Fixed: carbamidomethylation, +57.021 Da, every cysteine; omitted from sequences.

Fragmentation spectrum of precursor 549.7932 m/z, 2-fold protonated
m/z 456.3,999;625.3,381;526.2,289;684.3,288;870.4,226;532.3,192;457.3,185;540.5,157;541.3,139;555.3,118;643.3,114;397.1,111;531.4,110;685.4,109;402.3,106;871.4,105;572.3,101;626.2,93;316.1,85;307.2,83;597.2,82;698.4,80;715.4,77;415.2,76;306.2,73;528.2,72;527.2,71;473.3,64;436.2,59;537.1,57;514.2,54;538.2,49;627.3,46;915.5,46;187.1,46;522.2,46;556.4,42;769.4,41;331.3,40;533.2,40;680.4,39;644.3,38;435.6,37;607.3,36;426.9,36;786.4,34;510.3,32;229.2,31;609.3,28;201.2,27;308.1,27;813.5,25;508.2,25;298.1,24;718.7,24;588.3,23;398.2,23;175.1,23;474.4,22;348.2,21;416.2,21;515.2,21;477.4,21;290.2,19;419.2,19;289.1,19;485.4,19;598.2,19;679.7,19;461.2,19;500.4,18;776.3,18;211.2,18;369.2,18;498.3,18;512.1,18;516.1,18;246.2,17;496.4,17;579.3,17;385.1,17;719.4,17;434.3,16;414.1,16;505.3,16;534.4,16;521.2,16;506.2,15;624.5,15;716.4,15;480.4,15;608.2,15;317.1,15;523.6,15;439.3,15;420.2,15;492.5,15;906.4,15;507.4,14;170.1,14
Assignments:
456.3 → y4
625.3 → b6-H2O
526.2 → b5-H2O
684.3 → y6
870.4 → y8
457.3 → y4 13C
555.3 → y5
643.3 → b6
397.1 → b4-H2O
685.4 → y6 13C
871.4 → y8 13C
626.2 → b6-H2O 13C
415.2 → b4
527.2 → b5-H2O 13C
556.4 → y5 13C
644.3 → b6 13C
813.5 → y7
398.2 → b4-H2O 13C
175.1 → y1
416.2 → b4 13C
Candidate: EVGEEVPLAR
Assignment confidence: 99%
Next best: none found
Calculated mass: 1097.5717 Da | Intensity explained: 52% | Bond coverage: 6 of 9 | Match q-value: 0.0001 | Taxon: Chlamydomonas reinhardtii | Residues whose order the peaks leave open: E1-V2, P7-A9

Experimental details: Organism: Chlamydomonas reinhardtii. Recorded for this sample: run type: fraction series; material: whole cells; fraction: 50. Enzyme used for proteolysis: trypsin. The fragments were produced by CID. Expect fragment mass errors of up to 0.5 m/z.